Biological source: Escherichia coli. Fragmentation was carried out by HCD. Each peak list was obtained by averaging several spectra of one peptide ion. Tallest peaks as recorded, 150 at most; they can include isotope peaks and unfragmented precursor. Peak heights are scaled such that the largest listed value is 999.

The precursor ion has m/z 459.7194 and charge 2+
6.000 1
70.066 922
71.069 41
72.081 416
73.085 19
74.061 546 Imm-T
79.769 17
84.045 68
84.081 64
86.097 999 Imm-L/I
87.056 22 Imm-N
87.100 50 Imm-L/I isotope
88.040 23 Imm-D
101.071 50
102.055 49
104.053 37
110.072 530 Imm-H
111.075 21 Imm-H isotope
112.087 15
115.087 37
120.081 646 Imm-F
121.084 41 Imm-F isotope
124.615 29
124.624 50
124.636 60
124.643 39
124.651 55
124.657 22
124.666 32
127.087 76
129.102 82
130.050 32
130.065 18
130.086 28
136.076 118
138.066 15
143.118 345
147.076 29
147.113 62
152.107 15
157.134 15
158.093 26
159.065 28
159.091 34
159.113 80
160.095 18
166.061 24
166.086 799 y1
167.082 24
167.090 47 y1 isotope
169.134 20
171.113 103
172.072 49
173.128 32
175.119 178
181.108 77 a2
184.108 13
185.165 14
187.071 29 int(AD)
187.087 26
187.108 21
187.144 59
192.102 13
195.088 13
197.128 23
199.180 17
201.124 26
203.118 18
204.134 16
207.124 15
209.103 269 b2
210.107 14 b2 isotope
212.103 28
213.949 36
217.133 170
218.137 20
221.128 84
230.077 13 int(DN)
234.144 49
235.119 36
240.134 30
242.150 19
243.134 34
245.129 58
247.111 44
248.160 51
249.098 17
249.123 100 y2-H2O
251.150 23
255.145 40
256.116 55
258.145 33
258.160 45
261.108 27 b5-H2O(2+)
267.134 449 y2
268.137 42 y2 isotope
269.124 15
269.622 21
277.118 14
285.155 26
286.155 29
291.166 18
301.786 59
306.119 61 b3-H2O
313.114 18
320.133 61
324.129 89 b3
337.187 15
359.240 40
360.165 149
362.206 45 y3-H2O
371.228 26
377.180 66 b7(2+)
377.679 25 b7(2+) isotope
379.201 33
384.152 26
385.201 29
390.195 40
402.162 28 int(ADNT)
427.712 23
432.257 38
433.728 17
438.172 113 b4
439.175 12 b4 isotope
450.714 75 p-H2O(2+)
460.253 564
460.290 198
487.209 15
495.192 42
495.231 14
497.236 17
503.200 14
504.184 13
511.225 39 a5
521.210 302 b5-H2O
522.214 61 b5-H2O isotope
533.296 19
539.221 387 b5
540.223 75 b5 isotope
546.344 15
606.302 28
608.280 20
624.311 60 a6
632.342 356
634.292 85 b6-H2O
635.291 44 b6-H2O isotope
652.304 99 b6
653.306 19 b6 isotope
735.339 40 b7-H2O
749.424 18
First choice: HADNTLTF
Posterior probability: 0.99
Modified residues: none; Molecular formula: C40H59N11O14; Bonds covered: 6 of 7; Protein match: Large ribosomal subunit protein uL6 (rplF, P0AG55); Position in protein: 45-52; Order not fixed by the main ion series: H1-A2